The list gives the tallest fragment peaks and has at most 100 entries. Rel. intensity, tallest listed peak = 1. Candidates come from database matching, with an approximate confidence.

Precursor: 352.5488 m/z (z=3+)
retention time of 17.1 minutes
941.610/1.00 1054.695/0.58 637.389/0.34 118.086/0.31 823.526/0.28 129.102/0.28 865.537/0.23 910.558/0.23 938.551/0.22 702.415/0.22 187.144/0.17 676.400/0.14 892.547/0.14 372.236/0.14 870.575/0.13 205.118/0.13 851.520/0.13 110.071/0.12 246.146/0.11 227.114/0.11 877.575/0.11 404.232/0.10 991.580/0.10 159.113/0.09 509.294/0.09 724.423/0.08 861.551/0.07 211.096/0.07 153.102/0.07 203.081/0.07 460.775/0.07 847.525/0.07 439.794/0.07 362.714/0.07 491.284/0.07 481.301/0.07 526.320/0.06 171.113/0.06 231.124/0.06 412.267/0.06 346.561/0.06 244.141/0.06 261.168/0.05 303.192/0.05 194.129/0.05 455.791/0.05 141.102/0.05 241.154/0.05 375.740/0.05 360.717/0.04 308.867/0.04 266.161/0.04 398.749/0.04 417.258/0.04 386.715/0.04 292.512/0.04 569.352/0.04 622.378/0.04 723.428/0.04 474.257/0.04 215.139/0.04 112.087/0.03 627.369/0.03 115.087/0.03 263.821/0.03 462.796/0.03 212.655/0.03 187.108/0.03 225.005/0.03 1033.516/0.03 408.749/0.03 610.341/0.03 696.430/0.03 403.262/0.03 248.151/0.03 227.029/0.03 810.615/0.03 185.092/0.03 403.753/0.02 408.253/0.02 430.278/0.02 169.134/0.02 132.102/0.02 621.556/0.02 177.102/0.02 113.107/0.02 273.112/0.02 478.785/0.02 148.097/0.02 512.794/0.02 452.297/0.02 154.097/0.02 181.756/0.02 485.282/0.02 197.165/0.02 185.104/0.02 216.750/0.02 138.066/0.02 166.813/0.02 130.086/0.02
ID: SRKHKTLSV, 0.99
Modifications: none; Elemental formula: C45H82N16O13; Monoisotopic mass: 1054.6247 Da; Precursor error: -0.1 ppm; Backbone bonds with an ion: 6 of 8; Protein match: Lysosomal acid lipase/cholesteryl ester hydrolase (LIPA, P38571); Position in protein: 126-134; Observed mass: 1054.625 Da; Order taken from the database: S1-R2, T6-L7
Ion assignments:
y(1)+: 118.086
y(2)+: 205.118
b(2)+: 244.141
b(3)+: 372.236
b(4)+: 509.294
b(5)+: 637.389
b(7)+: 851.520
b(8)+: 938.551
y(2)-H2O+: 187.108
b(2)-NH3+: 227.114
b(4)-H2O+: 491.284
b(4)-H2O++: 246.146
b(6)-H2O++: 360.717
b(7)-H2O++: 417.258
b(8)-H2O++: 460.775
a(4)+: 481.301
a(7)+: 823.526
a(8)+: 910.558
Imm-H: 110.071
Imm-R-NH3: 112.087

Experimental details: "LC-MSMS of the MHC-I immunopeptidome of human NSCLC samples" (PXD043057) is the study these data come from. Organism of origin: Homo sapiens. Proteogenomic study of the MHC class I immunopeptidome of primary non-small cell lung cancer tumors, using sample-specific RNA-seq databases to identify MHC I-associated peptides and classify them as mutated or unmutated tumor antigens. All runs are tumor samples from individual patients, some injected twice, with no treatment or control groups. Sample conditions: material: lung tumor tissue; clinical group: non-small cell lung carcinoma; extract: MHC class I immunoprecipitation (W6/32), eluted peptides. Digestion: none; peptides measured without protease treatment. Mass spectrometer: orbitrap.